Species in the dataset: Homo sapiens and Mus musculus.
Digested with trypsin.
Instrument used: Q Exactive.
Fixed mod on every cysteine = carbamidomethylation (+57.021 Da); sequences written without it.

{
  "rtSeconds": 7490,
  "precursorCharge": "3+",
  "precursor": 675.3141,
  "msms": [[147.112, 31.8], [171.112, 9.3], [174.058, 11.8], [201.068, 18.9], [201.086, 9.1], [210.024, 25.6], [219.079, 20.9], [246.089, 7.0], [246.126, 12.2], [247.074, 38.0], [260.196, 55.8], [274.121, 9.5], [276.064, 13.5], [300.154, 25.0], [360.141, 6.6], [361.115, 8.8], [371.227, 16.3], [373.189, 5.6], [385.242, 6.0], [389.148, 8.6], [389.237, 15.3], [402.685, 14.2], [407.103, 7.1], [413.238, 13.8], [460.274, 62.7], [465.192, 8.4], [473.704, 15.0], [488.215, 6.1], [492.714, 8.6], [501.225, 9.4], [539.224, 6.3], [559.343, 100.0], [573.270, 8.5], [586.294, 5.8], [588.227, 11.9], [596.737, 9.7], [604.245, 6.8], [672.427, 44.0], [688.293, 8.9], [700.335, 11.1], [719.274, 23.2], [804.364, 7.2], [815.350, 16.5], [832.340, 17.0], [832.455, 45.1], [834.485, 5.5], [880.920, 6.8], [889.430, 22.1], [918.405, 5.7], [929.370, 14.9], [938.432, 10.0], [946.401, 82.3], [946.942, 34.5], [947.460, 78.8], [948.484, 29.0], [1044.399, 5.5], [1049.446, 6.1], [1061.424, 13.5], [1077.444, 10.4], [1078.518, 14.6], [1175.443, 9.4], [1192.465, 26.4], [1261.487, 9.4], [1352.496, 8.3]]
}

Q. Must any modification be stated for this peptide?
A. No, nothing to report.

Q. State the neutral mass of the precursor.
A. Multiplying (m/z − 1.00728) by 3 gives a neutral mass of 2022.920 Da.

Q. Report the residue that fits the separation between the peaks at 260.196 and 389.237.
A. The spacing comes out at 129.041. That corresponds to glutamate (E), residue mass 129.043.

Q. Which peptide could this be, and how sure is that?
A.
- MDNSRDLNMDCIVAEIK, probability 99%

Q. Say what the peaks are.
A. 147.112 [y1], 171.112 [internal VA], 201.086 [internal AE], 219.079 [a2], 246.089 [internal NM], 246.126 [internal CI-28], 247.074 [b2], 260.196 [y2], 274.121 [internal CI], 276.064 [internal DC], 300.154 [internal VAE], 360.141 [b6^2+], 361.115 [b3], 371.227 [y3-18], 373.189 [internal CIV], 389.148 [internal DCI], 389.237 [y3], 407.103 [internal MDC], 413.238 [internal IVAE], 460.274 [y4], 465.192 [b8-17^2+], 473.704 [b8^2+], 488.215 [internal DCIV], 539.224 [b9^2+], 559.343 [y5], 588.227 [b10-17^2+], 596.737 [b10^2+], 604.245 [b5], 672.427 [y6], 719.274 [b6], 832.455 [y7], 880.920 [y15-17^2+], 889.430 [y15^2+], 918.405 [a8], 929.370 [b8-17], 938.432 [y16-17^2+], 946.401 [b8], 946.942 [y16^2+], 1049.446 [a9], 1077.444 [b9], 1078.518 [y9], 1175.443 [b10-17], 1192.465 [b10], 1352.496 [b11]